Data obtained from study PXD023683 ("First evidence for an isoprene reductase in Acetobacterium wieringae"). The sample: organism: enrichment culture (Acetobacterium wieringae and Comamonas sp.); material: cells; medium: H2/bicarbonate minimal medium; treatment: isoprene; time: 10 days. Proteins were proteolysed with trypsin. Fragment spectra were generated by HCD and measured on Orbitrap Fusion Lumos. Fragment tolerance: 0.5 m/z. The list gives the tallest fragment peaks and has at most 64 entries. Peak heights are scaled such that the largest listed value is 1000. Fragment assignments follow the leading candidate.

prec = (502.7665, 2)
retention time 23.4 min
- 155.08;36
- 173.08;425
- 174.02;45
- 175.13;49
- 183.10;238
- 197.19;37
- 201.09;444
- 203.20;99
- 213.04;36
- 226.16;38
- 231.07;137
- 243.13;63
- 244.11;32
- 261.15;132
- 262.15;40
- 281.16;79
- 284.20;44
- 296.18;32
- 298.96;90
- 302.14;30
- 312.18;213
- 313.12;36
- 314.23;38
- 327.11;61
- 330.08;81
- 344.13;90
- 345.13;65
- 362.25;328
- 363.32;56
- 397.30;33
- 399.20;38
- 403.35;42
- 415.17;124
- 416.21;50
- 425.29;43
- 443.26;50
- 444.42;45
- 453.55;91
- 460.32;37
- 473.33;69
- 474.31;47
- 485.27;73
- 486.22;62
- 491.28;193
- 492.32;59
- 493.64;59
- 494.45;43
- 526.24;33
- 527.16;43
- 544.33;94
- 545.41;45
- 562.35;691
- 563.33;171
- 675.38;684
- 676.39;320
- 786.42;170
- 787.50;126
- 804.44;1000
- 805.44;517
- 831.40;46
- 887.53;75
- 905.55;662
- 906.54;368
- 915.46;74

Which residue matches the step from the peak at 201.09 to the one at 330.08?
The difference is 128.99, which corresponds to glutamate (E), residue mass 129.04.

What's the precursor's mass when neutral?
Mass (neutral) 1003.518 Da, computed as (m/z − 1.00728) × 2.

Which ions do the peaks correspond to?
261.15 is y2 +NK | 362.25 is y3 +T | 491.28 is y4 +E | 562.35 is y5 +A | 675.38 is y6 +L | 804.44 is y7 +E | 905.55 is y8 +T | 453.55 is y8^2 | 201.09 is b2 +VT | 330.08 is b3 +E | 443.26 is b4 +L | 243.13 is y2-H2O | 344.13 is y3-H2O | 473.33 is y4-H2O | 544.33 is y5-H2O | 786.42 is y7-H2O | 887.53 is y8-H2O | 183.10 is b2-H2O | 312.18 is b3-H2O | 425.29 is b4-H2O | 173.08 is a2 | 302.14 is a3 | 363.32 is y3 isotope | 492.32 is y4 isotope | 545.41 is y5-H2O isotope | 563.33 is y5 isotope | 676.39 is y6 isotope | 805.44 is y7 isotope | 906.54 is y8 isotope

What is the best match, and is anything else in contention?
VTELAETNK (confident, 99%)

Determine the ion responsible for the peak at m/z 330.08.
The ion b3 gives the peak at m/z 330.08; it corresponds to the first 3 residues (VTE), charge 1+.